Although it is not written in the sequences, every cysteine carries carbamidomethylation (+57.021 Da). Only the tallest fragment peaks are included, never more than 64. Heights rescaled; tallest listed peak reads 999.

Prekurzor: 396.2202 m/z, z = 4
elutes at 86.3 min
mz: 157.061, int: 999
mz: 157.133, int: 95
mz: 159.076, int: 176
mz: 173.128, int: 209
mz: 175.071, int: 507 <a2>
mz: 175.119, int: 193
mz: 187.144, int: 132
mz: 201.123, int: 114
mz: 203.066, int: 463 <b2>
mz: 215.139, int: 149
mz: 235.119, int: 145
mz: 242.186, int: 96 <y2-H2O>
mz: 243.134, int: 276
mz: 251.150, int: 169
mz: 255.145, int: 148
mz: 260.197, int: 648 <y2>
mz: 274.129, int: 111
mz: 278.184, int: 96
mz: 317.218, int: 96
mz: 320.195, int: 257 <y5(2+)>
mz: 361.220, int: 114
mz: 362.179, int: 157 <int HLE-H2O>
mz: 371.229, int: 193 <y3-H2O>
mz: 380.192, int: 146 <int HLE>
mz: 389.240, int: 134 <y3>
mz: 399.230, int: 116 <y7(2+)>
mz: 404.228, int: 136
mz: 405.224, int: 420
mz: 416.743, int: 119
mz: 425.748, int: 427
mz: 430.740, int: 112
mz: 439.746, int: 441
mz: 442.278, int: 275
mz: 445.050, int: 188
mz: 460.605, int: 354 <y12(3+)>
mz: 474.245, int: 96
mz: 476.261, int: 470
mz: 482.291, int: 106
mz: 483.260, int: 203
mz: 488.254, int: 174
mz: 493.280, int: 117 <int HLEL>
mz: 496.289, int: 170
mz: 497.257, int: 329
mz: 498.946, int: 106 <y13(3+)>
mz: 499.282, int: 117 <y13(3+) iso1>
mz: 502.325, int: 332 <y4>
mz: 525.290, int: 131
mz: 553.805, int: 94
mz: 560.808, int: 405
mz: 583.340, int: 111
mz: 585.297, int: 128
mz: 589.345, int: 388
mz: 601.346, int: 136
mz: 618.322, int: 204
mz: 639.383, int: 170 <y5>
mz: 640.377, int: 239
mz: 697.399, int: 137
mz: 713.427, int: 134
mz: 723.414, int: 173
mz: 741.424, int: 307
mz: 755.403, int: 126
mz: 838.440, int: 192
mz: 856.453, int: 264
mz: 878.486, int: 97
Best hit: SDALRELGTHLELK [almost certain, 99%]
Chemical formula: C68H116N20O23
Calculated monoisotopic mass: 1580.8522 Da
Mass error: -0.3 ppm
Backbone bonds with an ion: 7 of 13

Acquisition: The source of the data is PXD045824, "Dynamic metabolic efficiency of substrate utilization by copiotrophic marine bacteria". Organisms in this study: Alteromonas macleodii and Ruegeria pomeroyi DSS-3. Sample details: strain: DSS-3; material: cells; medium: glucose + acetate. Enzyme used for proteolysis: trypsin. MS used: Orbitrap Fusion.